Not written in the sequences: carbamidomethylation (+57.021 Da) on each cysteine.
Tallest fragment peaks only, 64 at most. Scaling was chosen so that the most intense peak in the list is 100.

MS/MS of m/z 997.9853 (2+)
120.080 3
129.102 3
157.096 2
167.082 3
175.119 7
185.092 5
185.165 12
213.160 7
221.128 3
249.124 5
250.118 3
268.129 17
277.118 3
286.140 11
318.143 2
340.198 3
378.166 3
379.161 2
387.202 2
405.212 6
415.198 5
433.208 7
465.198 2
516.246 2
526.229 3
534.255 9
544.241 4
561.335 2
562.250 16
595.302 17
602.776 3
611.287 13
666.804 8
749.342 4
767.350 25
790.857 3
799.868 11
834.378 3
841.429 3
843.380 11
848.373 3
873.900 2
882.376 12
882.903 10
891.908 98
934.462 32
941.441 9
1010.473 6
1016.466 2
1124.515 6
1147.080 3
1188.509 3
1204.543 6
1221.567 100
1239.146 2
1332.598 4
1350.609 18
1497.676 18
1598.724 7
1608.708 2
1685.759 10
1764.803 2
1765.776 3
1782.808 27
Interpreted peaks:
y1 +R: 175.119
y4 +FCI: 595.302
y6 +GD: 767.350
y7 +D: 882.376
y8 +K: 1010.473
y9 +N: 1124.515
y10 +P: 1221.567
y10++: 611.287
y11 +E: 1350.609
y12 +F: 1497.676
y12++: 749.342
y13 +T: 1598.724
y13++: 799.868
y14 +S: 1685.759
y14++: 843.380
y15 +P: 1782.808
y15++: 891.908
y16++ +V: 941.441
b2 +LV: 213.160
y10-NH3: 1204.543
y10-NH3++: 602.776
y11-H2O: 1332.598
y11-H2O++: 666.804
y13-H2O++: 790.857
y14-H2O++: 834.378
y15-H2O: 1764.803
y15-NH3: 1765.776
y15-H2O++: 882.903
a2: 185.165
internal PS-CO: 157.096
internal PS-H2O: 167.082
internal PS: 185.092
internal TF-CO: 221.128
internal TF: 249.124
internal PST-H2O: 268.129
internal FE: 277.118
internal PST: 286.140
internal PNK: 340.198
internal TFE: 378.166
internal PSTF: 433.208
internal STFE: 465.198
internal PSTFE: 562.250
imm(F): 120.080
Proposed peptide: LVPSTFEPNKDGDFCIR
Chance of being right: 99%
Other contenders: nothing close
Mods: only the fixed ones
Molecular formula: C88H135N23O28S
Monoisotopic mass: 1993.9568 Da
Precursor mass error: -0.4 ppm
Bond coverage: 13 of 16
From protein: Calpain-2 catalytic subunit (CAPN2, P17655)
Residues: 484-500
Protein's organism: Homo sapiens
Neutral mass: 1993.956 Da
Residues whose order the peaks leave open: G12-D13, F14-I16

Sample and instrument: This sample is of Homo sapiens origin. Experimental condition: clinical group: histologically normal; time: adult; material: natural killer cells; extract: basic reversed-phase peptide fractionation; method: basic reversed-phase fractionation, LTQ Orbitrap Elite; fraction: 02. Fragmentation was done with HCD.